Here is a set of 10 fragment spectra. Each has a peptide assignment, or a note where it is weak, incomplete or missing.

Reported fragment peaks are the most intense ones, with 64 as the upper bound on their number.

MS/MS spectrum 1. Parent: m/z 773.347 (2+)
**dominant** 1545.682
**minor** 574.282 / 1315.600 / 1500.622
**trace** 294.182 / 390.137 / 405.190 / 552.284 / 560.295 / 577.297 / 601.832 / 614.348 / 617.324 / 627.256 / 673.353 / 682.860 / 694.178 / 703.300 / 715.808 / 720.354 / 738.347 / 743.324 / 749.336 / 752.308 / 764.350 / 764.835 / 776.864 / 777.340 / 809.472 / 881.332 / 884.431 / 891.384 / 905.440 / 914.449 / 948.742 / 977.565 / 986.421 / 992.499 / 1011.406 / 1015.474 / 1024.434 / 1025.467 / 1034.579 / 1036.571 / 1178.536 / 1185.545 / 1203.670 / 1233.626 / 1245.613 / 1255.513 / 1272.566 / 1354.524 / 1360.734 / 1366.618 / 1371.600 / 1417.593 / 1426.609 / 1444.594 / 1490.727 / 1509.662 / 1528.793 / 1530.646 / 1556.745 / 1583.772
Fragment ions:
294.18 → y2
764.35 → precursor-H2O++
764.84 → precursor-NH3++
1015.47 → y8
1178.54 → y9
1315.60 → y10
1426.61 → y11-H2O
1545.68 → precursor
Best match: TEHYEEQIEAFK with a sodium ion in place of a proton (+21.982 Da); the site is not settled
Conf.: 0.40
Alternatives: something unlisted (0.60)
Neutral mass: 1544.679 Da

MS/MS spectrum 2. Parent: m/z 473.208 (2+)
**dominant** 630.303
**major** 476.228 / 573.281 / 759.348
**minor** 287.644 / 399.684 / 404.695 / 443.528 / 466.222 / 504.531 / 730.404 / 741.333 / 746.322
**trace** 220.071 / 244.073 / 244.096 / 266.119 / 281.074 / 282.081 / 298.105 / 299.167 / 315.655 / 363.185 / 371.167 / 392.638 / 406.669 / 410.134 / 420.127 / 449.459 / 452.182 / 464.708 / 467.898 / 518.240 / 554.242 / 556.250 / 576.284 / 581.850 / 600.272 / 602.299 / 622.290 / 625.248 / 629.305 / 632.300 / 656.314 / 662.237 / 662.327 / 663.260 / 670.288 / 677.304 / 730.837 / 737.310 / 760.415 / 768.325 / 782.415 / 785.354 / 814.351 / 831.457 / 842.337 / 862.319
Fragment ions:
298.11 → b3-H2O
315.66 → y6++
371.17 → y7-H2O++
452.18 → b5-H2O
476.23 → y4
556.25 → y5-NH3
573.28 → y5
630.30 → y6
741.33 → y7-H2O
759.35 → y7
Best match: GEEGPP[Oxidation]GMR
Conf.: 0.70
Alternatives: something unlisted (0.30)
Neutral mass: 944.401 Da

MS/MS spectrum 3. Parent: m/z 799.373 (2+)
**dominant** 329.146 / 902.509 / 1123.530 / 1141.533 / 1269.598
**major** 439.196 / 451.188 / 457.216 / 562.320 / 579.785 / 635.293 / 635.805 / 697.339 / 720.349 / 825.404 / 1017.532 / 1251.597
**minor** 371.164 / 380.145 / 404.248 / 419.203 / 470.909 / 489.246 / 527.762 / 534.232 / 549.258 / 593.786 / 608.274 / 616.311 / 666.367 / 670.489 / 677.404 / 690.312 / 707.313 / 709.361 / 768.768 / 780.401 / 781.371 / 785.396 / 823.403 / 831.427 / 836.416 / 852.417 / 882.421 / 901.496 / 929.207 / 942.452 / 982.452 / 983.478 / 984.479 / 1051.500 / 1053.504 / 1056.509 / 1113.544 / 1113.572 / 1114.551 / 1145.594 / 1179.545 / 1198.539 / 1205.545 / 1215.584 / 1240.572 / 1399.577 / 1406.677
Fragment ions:
329.15 → y2
439.20 → y3-H2O
457.22 → y3
489.25 → b5
527.76 → b11++
635.29 → b13++
690.31 → y13++
697.34 → b7
825.40 → b8
882.42 → b9
983.48 → b10
1113.54 → a12
1114.55 → a12 isotope
1123.53 → b12-H2O
1141.53 → b12
1251.60 → b13-H2O
1269.60 → b13
Best match: FAAQAAHQGTASQYF
Conf.: 0.99
Formula: C72H100N20O22 | Taxon: Homo sapiens | Neutral mass: 1596.731 Da

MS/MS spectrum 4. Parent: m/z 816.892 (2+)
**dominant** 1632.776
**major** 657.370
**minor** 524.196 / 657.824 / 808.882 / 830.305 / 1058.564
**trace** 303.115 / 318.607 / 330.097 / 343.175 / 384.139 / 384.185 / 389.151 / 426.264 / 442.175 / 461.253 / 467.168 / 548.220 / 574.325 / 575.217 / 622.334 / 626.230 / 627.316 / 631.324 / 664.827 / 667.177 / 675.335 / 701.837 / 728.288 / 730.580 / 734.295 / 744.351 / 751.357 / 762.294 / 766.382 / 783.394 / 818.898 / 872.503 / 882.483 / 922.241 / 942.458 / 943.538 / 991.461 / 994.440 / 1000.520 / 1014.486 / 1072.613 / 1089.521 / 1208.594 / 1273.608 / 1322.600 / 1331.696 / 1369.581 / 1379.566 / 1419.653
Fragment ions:
343.18 → y3-NH3
389.15 → b3
461.25 → y4
575.22 → b4
657.37 → y6
657.82 → y12-NH3++
830.31 → b7-H2O
872.50 → y8
943.54 → y9
1058.56 → y10
1273.61 → b11
1331.70 → y12
Best match: WDSWDASKPVTNAR
Conf.: 0.99
Formula: C72H105N21O23 | Taxon: Homo sapiens | Neutral mass: 1631.769 Da

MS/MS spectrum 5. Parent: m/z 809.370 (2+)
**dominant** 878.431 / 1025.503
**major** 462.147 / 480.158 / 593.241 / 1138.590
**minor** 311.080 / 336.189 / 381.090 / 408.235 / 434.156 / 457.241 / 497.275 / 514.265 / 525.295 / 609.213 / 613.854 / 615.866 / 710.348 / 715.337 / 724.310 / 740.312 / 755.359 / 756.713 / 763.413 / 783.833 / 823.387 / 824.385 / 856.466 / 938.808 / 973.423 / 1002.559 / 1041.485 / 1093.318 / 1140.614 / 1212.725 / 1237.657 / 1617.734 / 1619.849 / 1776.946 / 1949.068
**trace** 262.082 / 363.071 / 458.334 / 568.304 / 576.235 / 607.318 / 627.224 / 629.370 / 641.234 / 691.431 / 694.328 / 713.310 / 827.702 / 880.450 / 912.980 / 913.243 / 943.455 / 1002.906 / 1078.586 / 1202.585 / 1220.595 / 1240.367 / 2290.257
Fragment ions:
381.09 → b3
462.15 → b4-H2O
480.16 → b4
593.24 → b5
710.35 → y4
740.31 → b6
878.43 → y6
1025.50 → y7
1138.59 → y8
1237.66 → y9
1617.73 → precursor
Best match: C[Cysteinyl]ASVIFPAWYWR
Conf.: 0.40
Alternatives: something unlisted (0.60)
Neutral mass: 1616.725 Da

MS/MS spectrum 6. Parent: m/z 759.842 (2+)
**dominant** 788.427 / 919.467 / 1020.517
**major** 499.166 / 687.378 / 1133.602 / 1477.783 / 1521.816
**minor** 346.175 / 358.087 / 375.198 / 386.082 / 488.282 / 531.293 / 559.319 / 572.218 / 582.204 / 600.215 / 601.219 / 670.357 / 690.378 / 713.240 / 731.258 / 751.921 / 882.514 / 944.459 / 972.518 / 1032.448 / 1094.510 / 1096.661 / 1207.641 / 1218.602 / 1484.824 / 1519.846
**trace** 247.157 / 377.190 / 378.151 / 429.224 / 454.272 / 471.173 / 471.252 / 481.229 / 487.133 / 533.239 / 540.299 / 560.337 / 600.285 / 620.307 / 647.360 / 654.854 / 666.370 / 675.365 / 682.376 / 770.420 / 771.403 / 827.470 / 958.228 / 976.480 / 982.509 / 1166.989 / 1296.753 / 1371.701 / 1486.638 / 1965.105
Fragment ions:
358.09 → a2
375.20 → y3
386.08 → b2
471.17 → a3
471.25 → y4-NH3
488.28 → y4
499.17 → b3
559.32 → y5
572.22 → a4
582.20 → b4-H2O
600.22 → b4
670.36 → y6-NH3
687.38 → y6
713.24 → b5-H2O
731.26 → b5
770.42 → y7-H2O
771.40 → y7-NH3
788.43 → y7
919.47 → y8
1020.52 → y9
1133.60 → y10
Best match: C[Cysteinyl]YLTMTQALEAR
Conf.: 0.85
Alternatives: something unlisted (0.15)
Formula: C62H103N17O21S3 | Taxon: Homo sapiens | Neutral mass: 1517.669 Da

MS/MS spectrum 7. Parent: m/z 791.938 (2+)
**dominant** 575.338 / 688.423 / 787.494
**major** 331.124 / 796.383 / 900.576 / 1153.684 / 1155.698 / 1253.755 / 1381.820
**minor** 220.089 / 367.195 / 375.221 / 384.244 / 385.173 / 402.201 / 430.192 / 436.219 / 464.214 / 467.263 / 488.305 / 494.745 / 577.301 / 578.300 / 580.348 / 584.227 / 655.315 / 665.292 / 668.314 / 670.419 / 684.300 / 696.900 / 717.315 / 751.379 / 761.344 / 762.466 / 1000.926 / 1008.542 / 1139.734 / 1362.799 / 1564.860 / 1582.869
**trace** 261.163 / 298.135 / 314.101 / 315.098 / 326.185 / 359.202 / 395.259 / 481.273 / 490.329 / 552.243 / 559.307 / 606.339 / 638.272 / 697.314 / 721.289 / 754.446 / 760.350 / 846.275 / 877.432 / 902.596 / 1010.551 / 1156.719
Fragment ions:
314.10 → b3-NH3
331.12 → b3
367.20 → int(N[Ammonia-loss]GVL)
375.22 → y3
402.20 → a4
430.19 → b4
488.31 → y4
575.34 → y5
584.23 → b6
665.29 → b7-H2O
670.42 → y6-H2O
688.42 → y6
787.49 → y7
796.38 → b8
877.43 → b9-H2O
900.58 → y8
1008.54 → b10
1153.68 → y11
1362.80 → y13-H2O
1582.87 → precursor
Best match: SDQVN[Ammonia-loss]GVLVLSLLDK
Conf.: 0.70
Alternatives: something unlisted (0.30)
Neutral mass: 1581.861 Da

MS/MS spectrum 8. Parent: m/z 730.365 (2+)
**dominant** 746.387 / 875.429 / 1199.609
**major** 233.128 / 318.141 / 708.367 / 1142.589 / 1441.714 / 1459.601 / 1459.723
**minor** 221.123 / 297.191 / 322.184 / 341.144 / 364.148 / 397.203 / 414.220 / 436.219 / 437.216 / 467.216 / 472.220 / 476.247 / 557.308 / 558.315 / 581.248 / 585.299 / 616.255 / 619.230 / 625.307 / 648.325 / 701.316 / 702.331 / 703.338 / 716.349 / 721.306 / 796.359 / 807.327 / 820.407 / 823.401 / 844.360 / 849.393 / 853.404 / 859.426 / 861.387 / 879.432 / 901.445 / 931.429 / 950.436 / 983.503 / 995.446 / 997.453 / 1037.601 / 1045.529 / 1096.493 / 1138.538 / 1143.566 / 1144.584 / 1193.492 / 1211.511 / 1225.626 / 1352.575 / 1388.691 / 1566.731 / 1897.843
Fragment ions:
233.13 → a2
318.14 → b3
472.22 → b5
557.31 → a6
585.30 → b6
746.39 → y7
875.43 → y8
1045.53 → y10
1142.59 → y11
1199.61 → y12
1459.72 → precursor
Best match: [Delta:H(2)C(2)]-AYGPGIEPTGNMVK
Conf.: 0.35
Alternatives: something unlisted (0.65)
Neutral mass: 1458.715 Da

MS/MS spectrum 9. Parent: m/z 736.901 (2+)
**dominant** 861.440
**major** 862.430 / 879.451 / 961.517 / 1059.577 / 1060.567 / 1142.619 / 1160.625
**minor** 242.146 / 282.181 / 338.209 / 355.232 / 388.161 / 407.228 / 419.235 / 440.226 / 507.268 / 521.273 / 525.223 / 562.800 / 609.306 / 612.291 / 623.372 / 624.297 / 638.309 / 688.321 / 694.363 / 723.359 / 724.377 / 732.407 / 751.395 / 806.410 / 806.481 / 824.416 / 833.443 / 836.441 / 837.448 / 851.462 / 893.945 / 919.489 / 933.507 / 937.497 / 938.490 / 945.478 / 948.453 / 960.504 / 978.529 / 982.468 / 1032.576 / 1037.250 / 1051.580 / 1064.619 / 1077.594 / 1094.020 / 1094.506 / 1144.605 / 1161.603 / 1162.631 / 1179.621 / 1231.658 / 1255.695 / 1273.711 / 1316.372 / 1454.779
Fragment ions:
242.15 → b2
338.21 → b3-NH3
355.23 → b3
440.23 → b7++
525.22 → int(NC[Carbamidomethyl]LH)
612.29 → b5-NH3
724.38 → b6-H2O
851.46 → a7
861.44 → b7-H2O
862.43 → b7-NH3
879.45 → b7
960.50 → b8-H2O
978.53 → b8
1059.58 → b9-H2O
1060.57 → b9-NH3
1077.59 → b9
1160.63 → b10-H2O
1161.60 → b10-NH3
1231.66 → y10
1273.71 → b11-H2O
Best match: QLLNC[Carbamidomethyl]LHVVTLY
Conf.: 0.80
Alternatives: something unlisted (0.20)
Neutral mass: 1471.787 Da

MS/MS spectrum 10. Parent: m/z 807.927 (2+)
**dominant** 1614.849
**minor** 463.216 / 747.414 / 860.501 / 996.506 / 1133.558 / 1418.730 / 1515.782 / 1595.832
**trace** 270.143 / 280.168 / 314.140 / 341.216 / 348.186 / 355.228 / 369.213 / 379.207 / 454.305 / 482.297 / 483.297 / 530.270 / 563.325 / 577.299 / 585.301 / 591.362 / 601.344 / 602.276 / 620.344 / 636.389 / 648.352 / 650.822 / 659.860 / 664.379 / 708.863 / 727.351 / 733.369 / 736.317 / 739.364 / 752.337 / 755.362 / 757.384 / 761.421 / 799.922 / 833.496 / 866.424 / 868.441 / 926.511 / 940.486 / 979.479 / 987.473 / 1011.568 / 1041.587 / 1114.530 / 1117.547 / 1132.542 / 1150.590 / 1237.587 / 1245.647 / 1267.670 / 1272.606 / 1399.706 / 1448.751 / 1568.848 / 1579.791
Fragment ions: none
Best match: unassigned
Neutral mass: 1613.839 Da

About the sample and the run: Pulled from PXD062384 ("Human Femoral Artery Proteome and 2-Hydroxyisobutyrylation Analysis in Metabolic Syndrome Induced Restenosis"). The biological source of the sample is Homo sapiens. Digestion of the proteins employed trypsin. Instrument: timsTOF Pro. These are deconvoluted peaks, so an ion of higher charge, the precursor included, can appear at its 1+ m/z.